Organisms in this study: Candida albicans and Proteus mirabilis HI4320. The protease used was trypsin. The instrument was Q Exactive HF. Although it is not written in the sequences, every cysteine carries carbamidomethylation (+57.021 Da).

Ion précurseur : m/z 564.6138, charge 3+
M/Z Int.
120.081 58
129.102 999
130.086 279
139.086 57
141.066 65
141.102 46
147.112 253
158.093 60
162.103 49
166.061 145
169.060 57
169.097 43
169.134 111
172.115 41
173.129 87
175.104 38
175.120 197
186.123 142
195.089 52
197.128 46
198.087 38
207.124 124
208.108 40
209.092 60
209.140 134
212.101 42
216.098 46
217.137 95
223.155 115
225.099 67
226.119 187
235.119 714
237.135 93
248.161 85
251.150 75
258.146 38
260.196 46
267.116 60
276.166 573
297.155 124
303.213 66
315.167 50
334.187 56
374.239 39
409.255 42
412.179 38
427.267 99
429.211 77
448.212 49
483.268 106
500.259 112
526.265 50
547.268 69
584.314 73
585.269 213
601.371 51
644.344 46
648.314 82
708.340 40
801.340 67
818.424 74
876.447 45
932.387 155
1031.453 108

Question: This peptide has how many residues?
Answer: 15 residues in total.

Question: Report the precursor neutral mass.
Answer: 1690.820 Da, found by subtracting 1.00728 from the m/z and multiplying the difference by 3.

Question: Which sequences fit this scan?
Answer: ANKIPHVMTDHGDTR
Confidence: 99%

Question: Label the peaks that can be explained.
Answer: 276.166 y2, 585.269 y5, 175.120 y1, 932.387 y8, 297.155 b3-NH3, 1031.453 y9, 427.267 b4, 801.340 y7, 158.093 a2, 169.060 b2-NH3, 334.187 int PHV, 448.212 y4, 644.344 b6-NH3, 216.098 y4-NH3²⁺, 409.255 b4-H2O

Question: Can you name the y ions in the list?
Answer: y1, y2, y4, y5, y7, y8 and y9.

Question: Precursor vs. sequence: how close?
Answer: Expected m/z 564.6143; deviation -0.8 ppm.